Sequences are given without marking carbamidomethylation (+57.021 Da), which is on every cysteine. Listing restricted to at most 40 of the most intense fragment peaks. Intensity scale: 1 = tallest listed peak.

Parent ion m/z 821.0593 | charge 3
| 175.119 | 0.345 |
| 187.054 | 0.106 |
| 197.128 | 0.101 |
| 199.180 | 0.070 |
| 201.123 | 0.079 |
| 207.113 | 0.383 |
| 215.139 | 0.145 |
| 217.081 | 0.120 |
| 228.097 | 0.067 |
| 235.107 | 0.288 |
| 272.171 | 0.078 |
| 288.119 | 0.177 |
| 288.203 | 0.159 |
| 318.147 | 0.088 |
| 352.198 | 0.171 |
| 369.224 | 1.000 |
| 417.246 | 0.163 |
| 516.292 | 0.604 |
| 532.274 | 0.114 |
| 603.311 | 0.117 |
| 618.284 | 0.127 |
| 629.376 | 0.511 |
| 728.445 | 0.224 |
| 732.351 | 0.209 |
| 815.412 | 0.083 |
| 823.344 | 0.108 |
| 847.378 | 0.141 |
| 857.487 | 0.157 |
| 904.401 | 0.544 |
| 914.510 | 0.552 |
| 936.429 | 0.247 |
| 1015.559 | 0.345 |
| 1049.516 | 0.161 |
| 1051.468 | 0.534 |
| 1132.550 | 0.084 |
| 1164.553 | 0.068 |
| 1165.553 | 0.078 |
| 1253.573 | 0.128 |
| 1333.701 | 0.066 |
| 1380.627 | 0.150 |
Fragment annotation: y1 +R at 175.119, y2 +L at 288.203, y3 +E at 417.246, y4 +D at 532.274, y5 +A at 603.311, y6 +E at 732.351, y7 +D at 847.378, y8 +G at 904.401, y9 +F at 1051.468, y10 +I at 1164.553, y12 +SE at 1380.627, b2 +AY at 235.107, b7-H2O at 618.284, a2 at 207.113, y10 isotope at 1165.553
Peptide matches:
1) AYSSAVGAGAFVSEIFGDEADELR, 0.99
Modifications: none
Theoretical neutral mass: 2460.1445 Da
Precursor error: +4.7 ppm
Share of listed intensity explained: 38%
Bond coverage: 12 of 23
From protein: Adenylosuccinate synthetase (purA, C7G7Z6)
Protein positions: 266-289
Species: Roseburia intestinalis
Residues the ladder does not order: A1-Y2, S3-V12, S13-E14

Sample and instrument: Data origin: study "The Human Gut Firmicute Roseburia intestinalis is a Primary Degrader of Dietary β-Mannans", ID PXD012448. The sample is from Roseburia intestinalis L1-82. Mid-exponential cultures; bead-beating lysis, TCA precipitation, SDS-PAGE cut into five slices, in-gel tryptic digestion, C18 ZipTip desalting; nanoLC-MS/MS on Q Exactive; MaxQuant label-free quantification. Recorded for this sample: strain: L1-82; genome: PRJNA30005; medium: YCFA with 0.5% acetylated galactoglucomannan; time: mid-exponential phase. enzyme=trypsin. Tandem mass spectra were obtained on Q Exactive by means of HCD fragmentation.